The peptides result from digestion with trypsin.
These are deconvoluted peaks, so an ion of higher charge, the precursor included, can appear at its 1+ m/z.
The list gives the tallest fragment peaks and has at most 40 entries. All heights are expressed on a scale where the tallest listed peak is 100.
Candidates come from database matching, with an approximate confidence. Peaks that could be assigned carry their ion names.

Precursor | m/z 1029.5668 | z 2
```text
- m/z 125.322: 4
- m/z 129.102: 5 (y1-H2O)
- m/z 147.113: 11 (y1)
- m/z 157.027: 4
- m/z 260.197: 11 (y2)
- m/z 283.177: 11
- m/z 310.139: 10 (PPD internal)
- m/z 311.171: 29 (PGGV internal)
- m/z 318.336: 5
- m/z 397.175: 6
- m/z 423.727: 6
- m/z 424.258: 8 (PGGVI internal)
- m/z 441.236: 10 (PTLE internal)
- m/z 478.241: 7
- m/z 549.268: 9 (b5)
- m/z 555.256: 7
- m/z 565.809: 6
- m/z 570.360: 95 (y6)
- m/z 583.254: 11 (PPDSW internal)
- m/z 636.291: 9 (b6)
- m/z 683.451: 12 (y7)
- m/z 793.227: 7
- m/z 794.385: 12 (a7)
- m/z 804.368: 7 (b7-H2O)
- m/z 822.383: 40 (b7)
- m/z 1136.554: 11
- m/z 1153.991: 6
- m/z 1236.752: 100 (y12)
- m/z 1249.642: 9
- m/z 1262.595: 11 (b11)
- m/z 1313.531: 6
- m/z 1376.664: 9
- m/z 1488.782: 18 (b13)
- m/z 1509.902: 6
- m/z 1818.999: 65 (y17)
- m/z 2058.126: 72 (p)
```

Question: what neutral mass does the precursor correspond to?
It is 2057.119 Da, since (m/z − 1.00728) × 2 gives that value.

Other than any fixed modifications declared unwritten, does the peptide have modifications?
Yes, record cyclisation to pyroglutamate on the N-terminus.

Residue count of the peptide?
19 residues long.

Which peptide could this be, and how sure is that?
(-17.03)-QKPPDSWPTLEILPGGVIK
How sure: 99%

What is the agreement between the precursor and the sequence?
m/z calculated: 1029.5671. Resulting error: -0.3 ppm.

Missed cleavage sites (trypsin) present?
None.